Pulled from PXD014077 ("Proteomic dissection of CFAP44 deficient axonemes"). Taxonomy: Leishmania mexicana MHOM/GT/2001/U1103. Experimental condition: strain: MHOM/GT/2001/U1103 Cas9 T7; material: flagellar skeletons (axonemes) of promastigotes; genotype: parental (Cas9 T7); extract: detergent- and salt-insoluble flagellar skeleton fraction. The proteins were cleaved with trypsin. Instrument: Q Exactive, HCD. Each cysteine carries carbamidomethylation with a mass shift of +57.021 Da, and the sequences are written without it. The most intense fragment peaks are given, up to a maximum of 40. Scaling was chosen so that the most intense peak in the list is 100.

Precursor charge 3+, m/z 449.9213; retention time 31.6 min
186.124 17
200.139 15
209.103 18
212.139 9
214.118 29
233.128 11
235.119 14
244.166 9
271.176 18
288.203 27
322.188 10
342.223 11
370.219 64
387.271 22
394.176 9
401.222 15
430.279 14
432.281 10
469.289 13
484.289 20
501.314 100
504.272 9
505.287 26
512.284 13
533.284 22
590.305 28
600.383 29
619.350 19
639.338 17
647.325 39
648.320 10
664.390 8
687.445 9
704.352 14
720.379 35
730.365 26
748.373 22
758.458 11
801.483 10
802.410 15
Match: RVNYGGTVNVIR
Confidence: confident, 99%
Modifications: none; Formula: C58H98N20O17; Monoisotopic mass: 1346.7419 Da; Error: +0.1 ppm; Matched intensity: 67%; Bond coverage: 8 of 11; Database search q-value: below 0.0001; Protein: NAD(P)-dependent steroid dehydrogenase-like protein (LMXM_06_0350, E9AKR3); Protein positions: 71-82; Order not shown by the fragments: R1-N3, I11-R12
Annotated peaks:
186.124 17 internal-VN-CO
200.139 15 n/a
209.103 18 n/a
212.139 9 n/a
214.118 29 internal-VN
233.128 11 n/a
235.119 14 n/a
244.166 9 n/a
271.176 18 y2-NH3
288.203 27 y2
322.188 10 n/a
342.223 11 a3
370.219 64 b3
387.271 22 y3
394.176 9 n/a
401.222 15 n/a
430.279 14 n/a
432.281 10 n/a
469.289 13 n/a
484.289 20 y4-NH3
501.314 100 y4
504.272 9 n/a
505.287 26 a4
512.284 13 n/a
533.284 22 b4
590.305 28 b5
600.383 29 y5
619.350 19 n/a
639.338 17 n/a
647.325 39 b6
648.320 10 n/a
664.390 8 n/a
687.445 9 n/a
704.352 14 n/a
720.379 35 a7
730.365 26 b7-H2O
748.373 22 b7
758.458 11 y7
801.483 10 n/a
802.410 15 n/a